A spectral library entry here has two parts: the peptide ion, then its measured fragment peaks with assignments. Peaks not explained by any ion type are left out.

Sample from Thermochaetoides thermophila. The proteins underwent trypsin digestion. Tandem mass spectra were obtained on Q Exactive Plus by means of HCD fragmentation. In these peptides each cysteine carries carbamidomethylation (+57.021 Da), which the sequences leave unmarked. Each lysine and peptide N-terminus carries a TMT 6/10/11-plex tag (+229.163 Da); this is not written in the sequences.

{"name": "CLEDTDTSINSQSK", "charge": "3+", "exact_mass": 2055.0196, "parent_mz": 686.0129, "mz_array": [1264.589, 1246.575, 1151.505, 1133.495, 1123.503, 1064.474, 1046.468, 963.427, 945.416, 905.525, 888.495, 848.399, 830.390, 792.439, 775.414, 774.430, 747.353, 678.397, 632.325, 591.365, 574.338, 503.284, 463.306, 390.199, 387.717, 376.274, 330.696, 287.180, 230.169, 228.133, 217.081, 216.097, 202.082, 201.122, 199.071, 189.086, 173.128, 171.076], "intensity_array": [9.23, 9.10, 54.93, 77.88, 8.53, 26.37, 14.62, 76.22, 4.64, 8.81, 8.93, 27.78, 4.90, 87.74, 39.97, 11.70, 66.16, 60.40, 35.33, 39.99, 16.86, 18.53, 100.00, 9.25, 5.40, 42.70, 5.08, 5.04, 18.64, 5.85, 7.96, 6.31, 8.03, 4.91, 8.48, 4.89, 10.27, 7.50], "ann": ["b9", "b9-H2O", "b8", "b8-H2O", "a8", "b7", "b7-H2O", "b6", "b6-H2O", "y6", "y6-NH3", "b5", "b5-H2O", "y5", "y5-NH3", "y5-H2O", "b4", "y4", "b3", "y3", "y3-NH3", "b2", "y2", "b1", "y5-H2O 2+", "y1", "y4-H2O 2+", "y3-H2O 2+", "cleaved tag", "internal-IN", "internal-DT", "internal-SQ", "internal-NS", "internal-SI", "internal-DT-H2O", "internal-TS", "internal-SI-CO", "internal-TS-H2O"]}
Confidence: 0.99

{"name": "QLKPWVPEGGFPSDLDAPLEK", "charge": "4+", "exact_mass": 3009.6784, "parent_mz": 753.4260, "mz_array": [1210.769, 1182.778, 1113.104, 1111.702, 999.046, 901.517, 849.491, 828.571, 786.493, 775.957, 747.447, 718.935, 715.454, 618.401, 605.888, 599.265, 556.354, 528.229, 505.317, 488.213, 376.274, 358.230, 300.118, 282.107, 230.170, 229.117, 211.144, 183.149, 169.097, 159.091, 120.080], "intensity_array": [21.73, 5.29, 12.94, 5.44, 23.77, 12.62, 83.64, 18.05, 13.10, 56.93, 5.65, 12.54, 100.00, 35.79, 55.71, 6.06, 12.32, 26.10, 48.75, 5.64, 33.69, 43.70, 14.21, 6.70, 19.23, 6.66, 8.98, 17.02, 5.84, 15.62, 11.99], "ann": ["b6", "a6", "b16 2+", "b5", "b14 2+", "y6", "b11 2+", "b3", "y5", "b10 2+", "b9 2+", "b8 2+", "y4", "y3", "b6 2+", "internal-PSDLDA", "b5 2+", "internal-PSDLD", "y2", "internal-PEGGF", "y1", "b1", "internal-PSD", "internal-PSD-H2O", "cleaved tag", "internal-DL", "internal-PL", "internal-PL-CO", "internal-AP", "W immonium", "F immonium"]}
Confidence: 0.99

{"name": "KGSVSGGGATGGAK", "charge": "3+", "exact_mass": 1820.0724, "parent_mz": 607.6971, "mz_array": [991.535, 904.506, 847.486, 790.462, 723.414, 687.890, 662.402, 650.375, 631.368, 630.869, 601.695, 580.345, 561.354, 544.826, 504.334, 459.294, 376.274, 230.170], "intensity_array": [26.08, 17.31, 12.30, 10.17, 11.84, 17.29, 33.61, 9.98, 24.98, 17.30, 38.24, 58.77, 50.94, 27.20, 19.01, 12.75, 39.64, 100.00], "ann": ["y10", "y9", "y8", "y7", "b13 2+", "b12 2+", "y5", "b11-H2O 2+", "b10 2+ M+1", "b10 2+", "precursor-H2O 3+", "b9 2+", "y4", "b8 2+", "y3", "b5 2+", "y1", "cleaved tag"]}
Confidence: 0.99

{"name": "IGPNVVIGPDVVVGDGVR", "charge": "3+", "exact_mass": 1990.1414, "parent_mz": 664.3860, "mz_array": [1191.701, 1182.644, 1069.561, 1051.552, 1012.540, 979.612, 922.590, 915.488, 894.594, 809.506, 800.461, 781.511, 710.438, 701.392, 682.443, 611.370, 602.324, 506.773, 503.256, 411.223, 400.275, 383.191, 369.175, 343.253, 331.208, 312.154, 270.108, 230.169, 213.086, 175.118, 155.081], "intensity_array": [2.50, 33.13, 61.18, 2.05, 49.07, 18.13, 25.12, 13.95, 3.92, 78.96, 22.80, 8.70, 100.00, 33.76, 24.38, 64.21, 32.81, 6.26, 20.75, 3.97, 7.17, 2.86, 6.00, 6.63, 30.54, 11.10, 12.68, 5.00, 12.76, 8.36, 2.33], "ann": ["b10", "y12", "y11", "y11-H2O", "y10", "b8", "b7", "y9", "a7", "b6", "y8", "a6", "b5", "y7", "a5", "b4", "y6", "y10 2+", "y5", "internal-PDVV", "b2", "internal-IGPD", "internal-GPDV", "b1", "y3", "internal-PDV", "internal-GPD", "cleaved tag", "internal-PD", "y1", "internal-GP"]}
Confidence: 0.99

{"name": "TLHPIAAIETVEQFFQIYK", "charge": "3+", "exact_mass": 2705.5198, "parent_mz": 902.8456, "mz_array": [1504.866, 1430.793, 1375.815, 1331.714, 1276.750, 1258.733, 1202.676, 1185.642, 1175.699, 1074.616, 1046.653, 964.028, 933.570, 927.548, 890.493, 862.531, 816.961, 807.957, 791.497, 780.480, 752.932, 688.408, 679.405, 652.422, 638.876, 629.870, 588.351, 581.359, 553.365, 539.338, 523.830, 467.288, 444.301, 431.770, 423.201, 396.252, 376.274, 353.217, 339.710, 291.183, 282.180, 276.133, 258.107, 248.138, 240.096, 230.169, 120.080], "intensity_array": [9.05, 4.21, 4.03, 13.18, 6.74, 6.23, 13.53, 7.92, 15.36, 34.01, 13.17, 3.51, 18.81, 56.05, 11.73, 12.38, 31.79, 4.24, 11.45, 36.91, 34.03, 5.55, 22.03, 51.17, 31.10, 82.86, 44.36, 55.27, 6.36, 100.00, 24.16, 90.09, 9.53, 50.24, 5.67, 15.08, 37.72, 5.37, 5.32, 4.59, 3.85, 9.95, 5.58, 3.36, 3.51, 11.18, 10.26], "ann": ["b12", "y9", "b11", "y8", "b10", "b10-H2O", "y7", "y7-NH3", "b9", "y6", "b8", "b15 2+", "b7", "y5", "b14 2+", "b6", "b13 2+", "b13-H2O 2+", "b5", "y4", "b12 2+", "b11 2+", "b11-H2O 2+", "y3", "b10 2+", "b10-H2O 2+", "b9 2+", "b3", "a3", "y2", "b8 2+", "b7 2+", "b2", "b6 2+", "internal-QFF", "b5 2+", "y1", "internal-PIAA", "b4 2+", "b3 2+", "b3-H2O 2+", "internal-QF", "internal-EQ", "internal-QF-CO", "internal-EQ-H2O", "cleaved tag", "F immonium"]}
Confidence: 0.99